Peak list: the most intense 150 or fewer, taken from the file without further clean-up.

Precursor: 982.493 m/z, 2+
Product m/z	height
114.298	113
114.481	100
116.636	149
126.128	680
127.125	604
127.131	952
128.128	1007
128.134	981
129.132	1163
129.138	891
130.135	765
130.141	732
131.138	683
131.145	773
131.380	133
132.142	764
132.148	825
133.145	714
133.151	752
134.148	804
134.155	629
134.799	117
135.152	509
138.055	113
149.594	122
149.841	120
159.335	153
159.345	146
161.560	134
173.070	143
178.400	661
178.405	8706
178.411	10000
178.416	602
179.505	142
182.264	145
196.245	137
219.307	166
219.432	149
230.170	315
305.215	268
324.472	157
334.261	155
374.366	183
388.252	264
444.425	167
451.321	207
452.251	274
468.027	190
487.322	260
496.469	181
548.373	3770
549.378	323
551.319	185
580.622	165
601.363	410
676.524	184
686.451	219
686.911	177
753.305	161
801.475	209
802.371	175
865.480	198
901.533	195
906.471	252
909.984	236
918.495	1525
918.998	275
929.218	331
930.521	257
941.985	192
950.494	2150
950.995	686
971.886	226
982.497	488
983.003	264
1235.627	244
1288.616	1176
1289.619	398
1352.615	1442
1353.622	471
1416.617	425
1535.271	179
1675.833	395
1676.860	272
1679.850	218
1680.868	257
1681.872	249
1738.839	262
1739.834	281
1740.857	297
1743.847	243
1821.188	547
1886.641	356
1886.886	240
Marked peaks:
| m/z | ion |
|---|---|
| 548.373 | y2 |
| 950.494 | precursor-CH4SO(2+) |
| 1352.615 | b9-CH4SO |
| 129.132 | reporter |
| 128.128 | reporter |
| 128.134 | reporter |
| 127.131 | reporter |
| 129.138 | reporter |
| 132.148 | reporter |
| 134.148 | reporter |
| 131.145 | reporter |
| 130.135 | reporter |
| 132.142 | reporter |
| 133.151 | reporter |
| 130.141 | reporter |
| 133.145 | reporter |
| 950.995 | precursor-CH4SO(2+) M+1 |
| 131.138 | reporter |
| 126.128 | reporter |
| 134.155 | reporter |
| 127.125 | reporter |
| 135.152 | reporter |
| 982.497 | precursor(2+) |
| 1353.622 | b9-CH4SO M+1 |
| 1416.617 | b9 |
| 601.363 | b3-CH4SO |
| 549.378 | y2 M+1 |
| 452.251 | b1 |
| 305.215 | whole tag |
| 983.003 | precursor(2+) M+1 |
| 487.322 | b2-CH4SO |
| 930.521 | b6-CH4SO |
| 906.471 | y5-CH4SO |
| 1235.627 | y8-CH4SO |
| 801.475 | b5-CH4SO |
| 451.321 | y1 |
| 865.480 | b5 |
| 551.319 | b2 |
Putative peptide: [+304.2071]-M[+15.9949]VNLSEC[+57.0215]M[+15.9949]DPK[+304.2071]
Confidence: probable
Bond coverage: 5 of 10
Protein: Ubiquitin-like modifier-activating enzyme ATG7 (ATG7, O95352)
Observed mass: 1962.971 Da
Order taken from the database: N3-S5, E6-D9

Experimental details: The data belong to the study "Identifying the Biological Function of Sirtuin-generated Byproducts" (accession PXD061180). Sample species: Homo sapiens. Sample details: strain: HCT116; material: cell lysate; extract: soluble fraction after 48-58 °C heat gradient; multiplexed treatments: water control, O-acetyl-ADP-ribose, ADP-ribose, nicotinamide, NAD, AMP (1 mM each). Proteolysis: trypsin. Tandem mass spectra were obtained on Orbitrap Fusion Lumos by means of HCD fragmentation.